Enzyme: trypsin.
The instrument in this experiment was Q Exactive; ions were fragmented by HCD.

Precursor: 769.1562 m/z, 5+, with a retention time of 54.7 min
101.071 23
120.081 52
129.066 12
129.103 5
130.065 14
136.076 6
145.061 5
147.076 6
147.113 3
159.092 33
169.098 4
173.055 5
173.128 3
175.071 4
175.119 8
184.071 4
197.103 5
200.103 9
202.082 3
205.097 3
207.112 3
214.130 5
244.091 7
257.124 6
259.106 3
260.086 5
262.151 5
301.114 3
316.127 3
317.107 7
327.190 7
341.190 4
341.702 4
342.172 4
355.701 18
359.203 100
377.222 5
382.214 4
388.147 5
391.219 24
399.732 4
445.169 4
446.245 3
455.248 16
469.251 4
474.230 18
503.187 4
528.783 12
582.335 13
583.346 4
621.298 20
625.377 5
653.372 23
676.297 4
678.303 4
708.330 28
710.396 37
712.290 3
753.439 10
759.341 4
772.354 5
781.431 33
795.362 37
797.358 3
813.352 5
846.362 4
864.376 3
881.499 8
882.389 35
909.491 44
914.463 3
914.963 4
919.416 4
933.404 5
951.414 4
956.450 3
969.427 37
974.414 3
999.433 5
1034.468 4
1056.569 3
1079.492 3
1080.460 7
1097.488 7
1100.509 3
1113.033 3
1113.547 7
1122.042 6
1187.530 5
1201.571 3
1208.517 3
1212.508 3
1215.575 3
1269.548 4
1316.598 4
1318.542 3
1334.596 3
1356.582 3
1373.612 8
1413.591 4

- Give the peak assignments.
  y1 +R at 175.119; y2 +S at 262.151; y3 +P at 359.203; y4 +D at 474.230; y5 +F at 621.298; y6 +S at 708.330; y7 +S at 795.362; y8 +S at 882.389; y9 +S at 969.427; y10 +Q at 1097.488; y11 +D at 1212.508; y14 +GSG at 1413.591; b2 +GR at 214.130; b5 +PAS at 469.251; b6 +L at 582.335; b7 +A at 653.372; b7^2 at 327.190; b8 +G at 710.396; b8^2 at 355.701; b9 +A at 781.431; b9^2 at 391.219; b10 +Q at 909.491; b10^2 at 455.248; b11^2 +F at 528.783; b19^2 at 914.463; b24^2 at 1122.042; y3-H2O at 341.190; y8-H2O at 864.376; y9-H2O at 951.414; y10-NH3 at 1080.460; b2-NH3 at 197.103; b10-H2O^2 at 446.245; b24-H2O^2 at 1113.033; a7 at 625.377; a9 at 753.439; a10 at 881.499; AG internal at 129.066; GS internal at 145.061; SS-CO internal at 147.076; PA internal at 169.098; GD internal at 173.055; SS internal at 175.071; GGS-H2O internal at 184.071; AQ internal at 200.103; GGS internal at 202.082; FG internal at 205.097; DQ internal at 244.091; GAQ internal at 257.124; GGSG internal at 259.106; SGD internal at 260.086; GDQ internal at 301.114; GSGD internal at 317.107; SGDQ internal at 388.147; Q immonium at 101.071; F immonium at 120.081; W immonium at 159.092; b19^2+i at 914.963

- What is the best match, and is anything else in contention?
  GRPASLAGAQFGGSGLEDRPSSGSWGSGDQSSSSFDPSR (prob. 99%)

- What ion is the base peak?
  m/z 359.203: y3, the last 3 residues (PSR), charge 1+.

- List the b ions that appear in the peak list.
  b2, b5, b6, b7, b8, b9, b10, b11, b19 and b24.

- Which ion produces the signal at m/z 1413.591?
  m/z 1413.591 is due to y14, that is, the last 14 residues (GSGDQSSSSFDPSR), charge 1+.

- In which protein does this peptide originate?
  Transcription factor E2-alpha (TCF3, P15923), residues 35 to 73.